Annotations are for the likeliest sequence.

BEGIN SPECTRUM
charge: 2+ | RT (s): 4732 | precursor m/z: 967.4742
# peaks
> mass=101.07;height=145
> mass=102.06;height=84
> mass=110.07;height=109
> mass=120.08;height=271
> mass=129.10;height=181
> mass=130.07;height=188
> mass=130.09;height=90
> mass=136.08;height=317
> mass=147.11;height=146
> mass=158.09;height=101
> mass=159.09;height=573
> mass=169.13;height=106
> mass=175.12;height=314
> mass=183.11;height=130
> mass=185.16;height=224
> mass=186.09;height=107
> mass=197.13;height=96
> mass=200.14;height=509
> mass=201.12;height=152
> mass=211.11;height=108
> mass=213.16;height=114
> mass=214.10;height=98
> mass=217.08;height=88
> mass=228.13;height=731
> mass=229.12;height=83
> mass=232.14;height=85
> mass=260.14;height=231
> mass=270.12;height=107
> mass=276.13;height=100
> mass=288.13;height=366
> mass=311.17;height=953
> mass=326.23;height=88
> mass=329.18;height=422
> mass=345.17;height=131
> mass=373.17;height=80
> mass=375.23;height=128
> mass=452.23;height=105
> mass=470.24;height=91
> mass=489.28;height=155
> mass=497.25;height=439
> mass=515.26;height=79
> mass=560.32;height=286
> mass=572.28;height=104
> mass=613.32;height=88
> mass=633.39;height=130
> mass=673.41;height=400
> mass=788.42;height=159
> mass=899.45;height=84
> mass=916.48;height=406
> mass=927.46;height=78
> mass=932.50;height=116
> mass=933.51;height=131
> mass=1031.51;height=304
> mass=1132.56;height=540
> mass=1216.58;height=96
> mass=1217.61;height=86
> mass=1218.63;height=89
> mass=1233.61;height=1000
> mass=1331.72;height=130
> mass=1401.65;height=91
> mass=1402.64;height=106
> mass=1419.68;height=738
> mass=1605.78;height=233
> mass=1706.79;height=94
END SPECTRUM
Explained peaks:
101.07	imm(Q)
158.09	y1-NH3
159.09	imm(W)
175.12	y1
183.11	int. SL-H2O
186.09	int. AN
200.14	a2
201.12	int. SL
211.11	b2-NH3
217.08	int. TD
228.13	b2
229.12	int. DI
260.14	int. TW-CO
270.12	int. TW-H2O
288.13	int. TW
311.17	b3-H2O
329.18	b3
345.17	int. WW-CO
373.17	int. WW
375.23	y3
489.28	y4
497.25	b4-H2O
515.26	b4
560.32	y5
673.41	y6
788.42	y7
899.45	y8-NH3
916.48	y8
1031.51	y9
1132.56	y10
1216.58	y11-NH3
1233.61	y11
1402.64	y12-NH3
1419.68	y12
1605.78	y13
Candidate peptides:
1. NLTWWTTDQDIANSLR, probability 0.99
Chemical formula: C85H128N24O28
Intensity explained: 74%
Cleavages seen: 13 of 15
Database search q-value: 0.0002
From protein: Cleavage and polyadenylation specificity factor subunit 6 (Cpsf6, Q9VSH4)
Position in protein: 99-114
Protein's organism: Drosophila melanogaster
Cleavage: one end was not made by the enzyme
Stretches of unproven order: N1-L2, S14-L15

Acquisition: Sample source (organism): Drosophila melanogaster. Protease for the digest: trypsin. Acquisition details: instrument Q Exactive, fragmentation HCD.